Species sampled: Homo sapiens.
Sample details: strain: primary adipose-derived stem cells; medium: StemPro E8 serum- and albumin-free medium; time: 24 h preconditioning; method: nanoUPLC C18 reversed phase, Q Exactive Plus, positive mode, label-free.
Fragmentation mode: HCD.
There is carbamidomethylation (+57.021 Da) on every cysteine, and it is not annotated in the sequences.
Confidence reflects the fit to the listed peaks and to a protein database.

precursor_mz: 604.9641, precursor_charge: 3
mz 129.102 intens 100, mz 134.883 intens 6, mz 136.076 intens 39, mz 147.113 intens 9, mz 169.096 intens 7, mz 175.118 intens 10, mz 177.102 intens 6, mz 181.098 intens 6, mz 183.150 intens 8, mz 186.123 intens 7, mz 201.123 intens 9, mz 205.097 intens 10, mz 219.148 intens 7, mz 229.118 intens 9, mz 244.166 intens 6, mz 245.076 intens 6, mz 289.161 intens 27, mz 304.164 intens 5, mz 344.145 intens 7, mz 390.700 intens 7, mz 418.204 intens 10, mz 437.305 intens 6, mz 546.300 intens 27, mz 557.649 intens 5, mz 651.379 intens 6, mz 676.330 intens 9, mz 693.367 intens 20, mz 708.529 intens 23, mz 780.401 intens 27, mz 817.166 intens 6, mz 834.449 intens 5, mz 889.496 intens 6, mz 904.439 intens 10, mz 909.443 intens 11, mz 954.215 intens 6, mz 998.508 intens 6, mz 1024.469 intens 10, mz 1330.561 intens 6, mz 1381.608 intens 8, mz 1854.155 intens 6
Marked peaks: y4 at 546.300, y2 at 289.161, y6 at 780.401, y5 at 693.367, y7 at 909.443, y3 at 418.204, y8 at 1024.469, y1 at 175.118, b8 at 904.439, b6 at 676.330, y11 at 1381.608, b2 at 186.123, y6^2 at 390.700, internal VED at 344.145, b2-NH3 at 169.096, internal GFV at 304.164
Top hit: KGFVEDLDESFKENR - 99%
Molecular formula: C79H121N21O28
Precursor error: +0.8 ppm
Share of listed intensity explained: 40%
Bonds covered: 11 of 14
Protein: Protein disulfide-isomerase TMX3 (TMX3, Q96JJ7)
Protein positions: 25-39
Protein's organism: Homo sapiens
Measured neutral mass: 1811.870 Da